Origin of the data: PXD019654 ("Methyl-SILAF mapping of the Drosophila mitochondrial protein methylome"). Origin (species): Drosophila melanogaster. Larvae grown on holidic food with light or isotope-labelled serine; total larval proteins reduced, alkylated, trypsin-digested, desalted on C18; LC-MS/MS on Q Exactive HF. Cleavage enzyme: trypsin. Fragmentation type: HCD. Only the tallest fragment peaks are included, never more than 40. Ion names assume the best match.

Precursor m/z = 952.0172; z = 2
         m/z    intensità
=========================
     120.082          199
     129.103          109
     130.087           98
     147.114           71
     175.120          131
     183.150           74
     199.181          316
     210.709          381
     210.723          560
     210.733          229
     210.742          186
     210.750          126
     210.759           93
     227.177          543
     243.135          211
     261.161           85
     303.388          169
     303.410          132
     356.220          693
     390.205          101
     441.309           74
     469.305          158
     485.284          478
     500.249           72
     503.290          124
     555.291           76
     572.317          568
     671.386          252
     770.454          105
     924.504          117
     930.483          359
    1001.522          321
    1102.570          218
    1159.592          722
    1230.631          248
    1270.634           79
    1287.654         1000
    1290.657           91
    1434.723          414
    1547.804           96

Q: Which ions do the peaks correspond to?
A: [(175.120, "y1"), (485.284, "y4"), (572.317, "y5"), (671.386, "y6"), (770.454, "y7"), (930.483, "y8"), (1001.522, "y9"), (1102.570, "y10"), (1159.592, "y11"), (1230.631, "y12"), (1287.654, "y13"), (1434.723, "y14"), (1547.804, "y15"), (227.177, "b2"), (356.220, "b3"), (469.305, "b4"), (555.291, "y5-NH3"), (1270.634, "y13-NH3"), (199.181, "a2"), (441.309, "a4"), (243.135, "int. LE"), (261.161, "int. LF"), (390.205, "int. ELF"), (503.290, "int. LELF"), (120.082, "imm F")]

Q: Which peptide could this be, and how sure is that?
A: {"LLELFGAGTAC[+57.0215]VVSPVNR": "confident"}

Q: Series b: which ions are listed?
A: b2, b3 and b4.

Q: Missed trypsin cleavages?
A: It has none.

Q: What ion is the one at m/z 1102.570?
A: The peak at m/z 1102.570 belongs to y10, i.e. the last 10 residues (TACVVSPVNR), charge 1+.